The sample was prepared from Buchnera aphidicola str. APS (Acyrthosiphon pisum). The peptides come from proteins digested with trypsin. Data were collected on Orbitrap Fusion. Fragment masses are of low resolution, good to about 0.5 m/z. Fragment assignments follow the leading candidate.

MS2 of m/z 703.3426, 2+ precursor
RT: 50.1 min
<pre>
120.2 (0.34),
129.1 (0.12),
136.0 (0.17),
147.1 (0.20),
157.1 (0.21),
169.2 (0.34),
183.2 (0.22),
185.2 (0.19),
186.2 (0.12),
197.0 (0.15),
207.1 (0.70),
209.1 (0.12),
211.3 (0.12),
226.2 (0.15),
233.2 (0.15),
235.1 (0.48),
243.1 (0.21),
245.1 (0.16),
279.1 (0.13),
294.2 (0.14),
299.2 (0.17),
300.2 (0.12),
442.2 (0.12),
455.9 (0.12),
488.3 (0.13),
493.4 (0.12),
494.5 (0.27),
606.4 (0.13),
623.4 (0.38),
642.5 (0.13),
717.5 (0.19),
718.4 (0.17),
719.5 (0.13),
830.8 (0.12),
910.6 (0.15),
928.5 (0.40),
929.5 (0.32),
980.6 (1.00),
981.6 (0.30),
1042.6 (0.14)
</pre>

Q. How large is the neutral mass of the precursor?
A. 1404.671 Da, obtained as 2 × (m/z − 1.00728).

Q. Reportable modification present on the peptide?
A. The answer is no.

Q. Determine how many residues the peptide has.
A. It contains 11 residues.

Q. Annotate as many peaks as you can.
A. immonium F at 120.2 | y1-H2O at 129.1 | immonium Y at 136.0 | y1 at 147.1 | a2 at 207.1 | b2 at 235.1 | y2 at 294.2 | y5 at 718.4 | y7 at 928.5 | y8 at 1042.6

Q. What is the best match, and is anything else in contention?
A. SFENPIYNFFK (99%)

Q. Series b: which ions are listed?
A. b2.